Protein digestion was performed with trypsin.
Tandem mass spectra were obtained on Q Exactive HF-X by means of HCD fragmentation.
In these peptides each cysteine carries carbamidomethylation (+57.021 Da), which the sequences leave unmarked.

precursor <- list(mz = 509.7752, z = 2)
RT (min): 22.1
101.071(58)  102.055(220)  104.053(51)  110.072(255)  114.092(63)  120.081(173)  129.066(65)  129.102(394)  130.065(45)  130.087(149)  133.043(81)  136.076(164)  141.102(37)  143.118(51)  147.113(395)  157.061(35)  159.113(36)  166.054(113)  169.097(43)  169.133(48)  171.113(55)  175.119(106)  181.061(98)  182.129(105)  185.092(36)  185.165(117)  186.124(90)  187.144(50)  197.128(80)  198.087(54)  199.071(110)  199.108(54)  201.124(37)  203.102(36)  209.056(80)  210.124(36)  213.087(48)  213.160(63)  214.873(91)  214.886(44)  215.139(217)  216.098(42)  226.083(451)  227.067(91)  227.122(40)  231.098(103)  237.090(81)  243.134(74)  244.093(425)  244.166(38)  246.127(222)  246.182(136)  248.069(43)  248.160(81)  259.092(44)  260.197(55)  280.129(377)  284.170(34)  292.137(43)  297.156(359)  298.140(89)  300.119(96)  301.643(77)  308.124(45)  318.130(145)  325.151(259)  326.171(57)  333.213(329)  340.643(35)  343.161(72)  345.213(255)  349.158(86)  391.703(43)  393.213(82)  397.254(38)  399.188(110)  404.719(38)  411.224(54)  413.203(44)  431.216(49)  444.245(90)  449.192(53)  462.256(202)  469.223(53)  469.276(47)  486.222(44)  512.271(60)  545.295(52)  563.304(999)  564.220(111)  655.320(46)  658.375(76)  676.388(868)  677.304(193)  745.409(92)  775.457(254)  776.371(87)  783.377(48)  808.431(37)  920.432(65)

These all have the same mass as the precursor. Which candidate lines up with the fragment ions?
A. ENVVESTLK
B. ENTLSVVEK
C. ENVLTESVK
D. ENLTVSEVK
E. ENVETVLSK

Option: C; peptide: ENVLTESVK.

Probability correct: 99%
Peak assignments:
102.055	a1
129.102	y1-H2O
130.087	y1-NH3
147.113	y1
185.165	int(VL-CO)
187.144	int(LT-CO)
197.128	int(LT-H2O)
203.102	int(TE-CO)
213.087	int(TE-H2O)
213.160	int(VL)
215.139	int(LT)
216.098	a2
226.083	b2-H2O
227.067	b2-NH3
231.098	int(TE)
244.093	b2
246.182	y2
300.119	int(TES-H2O)
318.130	int(TES)
325.151	b3-H2O
333.213	y3
343.161	b3
431.216	int(LTES)
444.245	y4-H2O
462.256	y4
545.295	y5-H2O
563.304	y5
658.375	y6-H2O
676.388	y6
775.457	y7